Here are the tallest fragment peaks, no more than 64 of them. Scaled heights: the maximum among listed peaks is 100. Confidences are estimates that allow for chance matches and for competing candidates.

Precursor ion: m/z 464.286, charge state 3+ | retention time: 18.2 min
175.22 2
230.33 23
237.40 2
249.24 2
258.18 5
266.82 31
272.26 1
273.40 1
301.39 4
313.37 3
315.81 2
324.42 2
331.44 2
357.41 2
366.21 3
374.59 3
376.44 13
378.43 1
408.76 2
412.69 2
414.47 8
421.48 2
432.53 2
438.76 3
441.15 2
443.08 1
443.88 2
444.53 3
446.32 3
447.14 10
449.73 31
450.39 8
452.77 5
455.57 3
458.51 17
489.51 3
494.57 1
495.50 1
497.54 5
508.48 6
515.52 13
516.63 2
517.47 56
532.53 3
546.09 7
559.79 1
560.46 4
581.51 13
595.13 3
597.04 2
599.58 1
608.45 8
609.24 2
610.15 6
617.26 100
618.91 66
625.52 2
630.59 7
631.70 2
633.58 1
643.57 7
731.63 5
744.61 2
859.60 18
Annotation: 376.44 y1 +K(tmt), 532.53 y2 +R, 266.82 y2 2+, 489.51 y6 2+, 546.09 y7 2+ +L, 301.39 b1 +(tmt)-A, 414.47 b2 +L, 515.52 b3 +T, 643.57 b4 +Q, 744.61 b5 +T, 859.60 b6 +D, 508.48 b7 2+ +R, 630.59 y3-NH3, 497.54 b3-H2O, 313.37 b4-H2O 2+, 458.51 parent-H2O 3+, 516.63 b3 13C, 631.70 y3-NH3 13C
Assignment: (tmt)-ALTQTDRK(tmt) (0.99)
Elemental formula: C54[13C]8H109N15[15N]2O18 | Calculated monoisotopic mass: 1389.8346 Da | Matched intensity: 27% | Backbone bonds with an ion: 7 of 7 | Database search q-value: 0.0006 | Source protein: Mitochondrial calcium uniporter regulator 1 (Mcur1, Q9CXD6) | Organism: Mus musculus | Order not shown by the fragments: none

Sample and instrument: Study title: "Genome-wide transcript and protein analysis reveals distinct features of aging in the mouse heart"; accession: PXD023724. Species sampled: Mus musculus. Conditions of this sample: strain: Diversity Outbred; material: heart; mixed in run: 10 mice of ages 6, 12 and 18 months, both sexes. Digestion protease: trypsin. Recorded with CID fragmentation (instrument: Orbitrap Fusion). Expect fragment mass errors of up to 0.5 m/z.